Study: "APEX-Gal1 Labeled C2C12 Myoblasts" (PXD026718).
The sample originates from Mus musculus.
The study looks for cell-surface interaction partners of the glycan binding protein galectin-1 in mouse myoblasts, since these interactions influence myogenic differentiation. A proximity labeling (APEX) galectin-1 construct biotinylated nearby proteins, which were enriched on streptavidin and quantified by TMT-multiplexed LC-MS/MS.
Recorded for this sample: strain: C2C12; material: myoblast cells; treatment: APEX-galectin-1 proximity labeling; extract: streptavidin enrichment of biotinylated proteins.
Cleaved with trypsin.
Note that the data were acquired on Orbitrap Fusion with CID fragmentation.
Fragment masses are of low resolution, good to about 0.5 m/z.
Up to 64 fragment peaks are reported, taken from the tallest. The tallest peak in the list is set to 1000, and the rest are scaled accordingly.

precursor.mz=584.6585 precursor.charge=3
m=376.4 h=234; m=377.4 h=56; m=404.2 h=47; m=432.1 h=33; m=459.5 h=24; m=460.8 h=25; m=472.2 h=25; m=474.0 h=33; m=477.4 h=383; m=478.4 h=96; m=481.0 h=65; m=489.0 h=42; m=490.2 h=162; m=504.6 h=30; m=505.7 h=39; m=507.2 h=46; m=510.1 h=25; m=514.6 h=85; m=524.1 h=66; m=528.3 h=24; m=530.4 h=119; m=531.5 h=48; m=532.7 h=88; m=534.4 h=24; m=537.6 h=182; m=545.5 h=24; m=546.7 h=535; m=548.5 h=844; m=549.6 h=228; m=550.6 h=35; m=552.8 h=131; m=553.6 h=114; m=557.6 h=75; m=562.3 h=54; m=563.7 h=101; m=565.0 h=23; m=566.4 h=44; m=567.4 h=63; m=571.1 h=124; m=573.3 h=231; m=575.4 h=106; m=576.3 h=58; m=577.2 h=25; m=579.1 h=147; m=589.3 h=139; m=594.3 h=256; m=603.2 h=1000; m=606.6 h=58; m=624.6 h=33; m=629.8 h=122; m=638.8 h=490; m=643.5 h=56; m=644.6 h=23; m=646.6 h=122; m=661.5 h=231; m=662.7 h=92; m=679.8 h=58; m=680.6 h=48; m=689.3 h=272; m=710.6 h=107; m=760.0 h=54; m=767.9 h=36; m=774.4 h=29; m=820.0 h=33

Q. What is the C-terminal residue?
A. The residue is lysine (K).

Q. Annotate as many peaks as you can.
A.
* 376.4 = y1
* 477.4 = y2
* 548.5 = y3
* 661.5 = y4
* 490.2 = b7++
* 546.7 = b8++
* 603.2 = b9++
* 638.8 = b10++
* 689.3 = b11++
* 579.1 = p-H2O+++
* 377.4 = y1 13C
* 478.4 = y2 13C
* 549.6 = y3 13C

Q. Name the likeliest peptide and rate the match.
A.
  M[Oxidation]ADK[TMT6plex]DGDLIATK[TMT6plex] (confident)

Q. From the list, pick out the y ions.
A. y1, y2, y3 and y4.